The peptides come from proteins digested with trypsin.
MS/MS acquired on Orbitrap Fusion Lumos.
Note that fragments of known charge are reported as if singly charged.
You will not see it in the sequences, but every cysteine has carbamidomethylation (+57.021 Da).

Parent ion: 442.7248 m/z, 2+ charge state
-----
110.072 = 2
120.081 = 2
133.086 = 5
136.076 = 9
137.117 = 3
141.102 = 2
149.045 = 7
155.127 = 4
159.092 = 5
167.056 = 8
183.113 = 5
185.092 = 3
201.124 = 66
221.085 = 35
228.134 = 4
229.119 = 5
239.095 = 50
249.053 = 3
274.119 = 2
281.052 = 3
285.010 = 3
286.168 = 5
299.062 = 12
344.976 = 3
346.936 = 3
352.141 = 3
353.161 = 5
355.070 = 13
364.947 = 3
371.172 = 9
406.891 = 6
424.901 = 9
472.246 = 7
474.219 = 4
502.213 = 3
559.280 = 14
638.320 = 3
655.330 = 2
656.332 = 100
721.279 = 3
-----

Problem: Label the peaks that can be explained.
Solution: 656.332 y5 | 201.124 a2 | 559.280 y4 | 371.172 internal-PSW | 472.246 y3 | 229.119 b2 | 286.168 y2 | 353.161 internal-PSW-H2O | 159.092 imm. W | 155.127 y1 | 185.092 internal-PS | 502.213 internal-PSWM | 638.320 y5-H2O | 137.117 y1-H2O | 274.119 internal-SW

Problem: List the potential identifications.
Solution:
1) DLPSWMK(+8)	0.99

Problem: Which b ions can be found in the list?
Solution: b2.